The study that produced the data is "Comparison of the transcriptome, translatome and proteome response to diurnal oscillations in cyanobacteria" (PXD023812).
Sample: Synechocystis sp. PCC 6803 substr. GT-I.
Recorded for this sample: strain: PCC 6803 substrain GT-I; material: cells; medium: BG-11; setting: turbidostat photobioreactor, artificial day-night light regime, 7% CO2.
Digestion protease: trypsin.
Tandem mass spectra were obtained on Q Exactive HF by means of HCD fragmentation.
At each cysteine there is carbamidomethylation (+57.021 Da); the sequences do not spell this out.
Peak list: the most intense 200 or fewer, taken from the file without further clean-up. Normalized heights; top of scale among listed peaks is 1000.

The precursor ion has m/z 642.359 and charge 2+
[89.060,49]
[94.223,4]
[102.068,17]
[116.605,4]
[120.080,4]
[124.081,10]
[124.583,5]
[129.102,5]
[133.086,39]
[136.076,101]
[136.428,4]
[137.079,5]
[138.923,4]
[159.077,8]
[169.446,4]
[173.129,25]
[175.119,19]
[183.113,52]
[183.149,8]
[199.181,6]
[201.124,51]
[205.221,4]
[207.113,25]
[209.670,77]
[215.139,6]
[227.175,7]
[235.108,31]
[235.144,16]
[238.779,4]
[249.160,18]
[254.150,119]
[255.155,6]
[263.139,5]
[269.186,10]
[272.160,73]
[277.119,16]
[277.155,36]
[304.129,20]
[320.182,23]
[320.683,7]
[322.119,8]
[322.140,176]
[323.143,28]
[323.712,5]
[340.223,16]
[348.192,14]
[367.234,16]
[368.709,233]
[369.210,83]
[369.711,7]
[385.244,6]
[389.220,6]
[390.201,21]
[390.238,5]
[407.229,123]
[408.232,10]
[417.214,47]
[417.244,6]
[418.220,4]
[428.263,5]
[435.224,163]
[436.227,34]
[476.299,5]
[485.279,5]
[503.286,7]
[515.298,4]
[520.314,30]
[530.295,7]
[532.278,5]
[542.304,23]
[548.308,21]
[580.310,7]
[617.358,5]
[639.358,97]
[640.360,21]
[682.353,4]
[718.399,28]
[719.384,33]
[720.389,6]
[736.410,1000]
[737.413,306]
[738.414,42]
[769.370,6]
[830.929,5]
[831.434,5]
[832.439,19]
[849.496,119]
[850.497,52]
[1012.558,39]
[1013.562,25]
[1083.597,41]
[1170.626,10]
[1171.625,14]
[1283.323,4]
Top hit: ISAYLPPGGPGVR [very strong, 99%]
Mods: none
Calculated mass: 1282.7034 Da
Bond coverage: 10 of 12
Protein: Biotin carboxylase (accC, Q55160)
Location: 356-368
Order not fixed by the main ion series: P10-V12
Explained peaks: 736.410 (y8); 737.413 (y8 M+1); 368.709 (y8++); 322.140 (int(SAY)); 435.224 (b4); 407.229 (a4); 254.150 (b3-H2O); 849.496 (y9); 136.076 (imm(Y)); 639.358 (y7); 369.210 (y8++ M+1); 272.160 (b3); 183.113 (b2-H2O); 850.497 (y9 M+1); 201.124 (b2); 417.214 (b4-H2O); 738.414 (y8 M+2); 1083.597 (y11); 1012.558 (y10); 277.155 (int(YL)); 436.227 (b4 M+1); 719.384 (y8-NH3); 235.108 (int(AY)); 520.314 (a5); 323.143 (int(SAY) M+1); 173.129 (a2); 207.113 (int(AY-CO)); 1013.562 (y10 M+1); 320.182 (y7++); 542.304 (y6); 640.360 (y7 M+1); 548.308 (b5); 304.129 (int(SAY-H2O)); 175.119 (y1); 249.160 (int(YL-CO)); 348.192 (int(AYL)); 1171.625 (y12 M+1); 408.232 (a4 M+1); 1170.626 (y12); 159.077 (int(SA)); 320.683 (y7++ M+1); 530.295 (b5-H2O); 369.711 (y8++ M+2); 255.155 (b3-H2O M+1); 720.389 (y8-NH3 M+1); 428.263 (y4); 263.139 (y6-NH3++); 485.279 (y5); 137.079 (imm(Y) M+1); 418.220 (b4-H2O M+1)